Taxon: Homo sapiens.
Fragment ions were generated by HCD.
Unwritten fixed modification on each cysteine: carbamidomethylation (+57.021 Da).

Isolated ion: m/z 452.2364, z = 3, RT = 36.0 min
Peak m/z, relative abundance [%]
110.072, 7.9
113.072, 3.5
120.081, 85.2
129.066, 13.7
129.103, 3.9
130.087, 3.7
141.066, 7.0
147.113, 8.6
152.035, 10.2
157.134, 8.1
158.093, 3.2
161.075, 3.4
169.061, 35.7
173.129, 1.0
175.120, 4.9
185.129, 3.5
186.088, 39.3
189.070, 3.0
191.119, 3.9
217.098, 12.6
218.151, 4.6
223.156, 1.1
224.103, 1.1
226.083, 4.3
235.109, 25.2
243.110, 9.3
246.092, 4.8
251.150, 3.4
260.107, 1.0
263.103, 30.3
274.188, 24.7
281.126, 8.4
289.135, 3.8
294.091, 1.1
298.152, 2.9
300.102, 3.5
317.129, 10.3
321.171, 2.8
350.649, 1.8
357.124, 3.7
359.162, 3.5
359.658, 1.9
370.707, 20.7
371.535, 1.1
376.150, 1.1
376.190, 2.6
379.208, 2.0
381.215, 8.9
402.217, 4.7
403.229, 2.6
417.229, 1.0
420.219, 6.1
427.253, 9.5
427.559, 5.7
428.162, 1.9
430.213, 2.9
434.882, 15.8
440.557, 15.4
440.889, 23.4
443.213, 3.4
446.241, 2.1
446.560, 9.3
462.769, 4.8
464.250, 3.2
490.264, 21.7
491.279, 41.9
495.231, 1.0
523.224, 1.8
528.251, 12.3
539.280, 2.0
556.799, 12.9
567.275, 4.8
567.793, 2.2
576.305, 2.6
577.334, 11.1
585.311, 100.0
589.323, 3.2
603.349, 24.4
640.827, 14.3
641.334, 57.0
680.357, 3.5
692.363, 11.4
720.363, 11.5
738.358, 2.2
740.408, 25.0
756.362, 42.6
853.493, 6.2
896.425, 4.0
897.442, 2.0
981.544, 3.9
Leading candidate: GQGMGAIHLSEVR
Est. probability: 99%
Alternatives: none in contention
Formula: C56H95N19O18S; Calculated monoisotopic mass: 1353.6823 Da; Matched intensity: 49%; Backbone bonds with an ion: 11 of 12; Source protein: Lysyl oxidase homolog 3 (LOXL3, P58215); Residues: 363-375; Observed mass: 1353.687 Da; Residues the ladder does not order: G1-Q2
Peak assignments:
imm. H	110.07
int. GA	129.07
int. AI-CO	157.13
a2	158.09
int. GM-CO	161.08
b2-NH3	169.06
y1	175.12
int. AI	185.13
b2	186.09
int. GM	189.07
int. IH-CO	223.16
b3-NH3	226.08
b3	243.11
int. GMG	246.09
int. IH	251.15
int. MGA	260.11
y2	274.19
int. QGM	317.13
b4-NH3	357.12
y6++	370.71
y10+++	371.54
int. GAIH	379.21
y3	403.23
y7++	427.25
prec-NH3+++	446.56
y8++	462.77
y4	490.26
y9++	491.28
y10++	556.80
y11-H2O++	576.31
y11++	585.31
y5	603.35
y12-NH3++	640.83
y6	740.41
y7	853.49
y9	981.54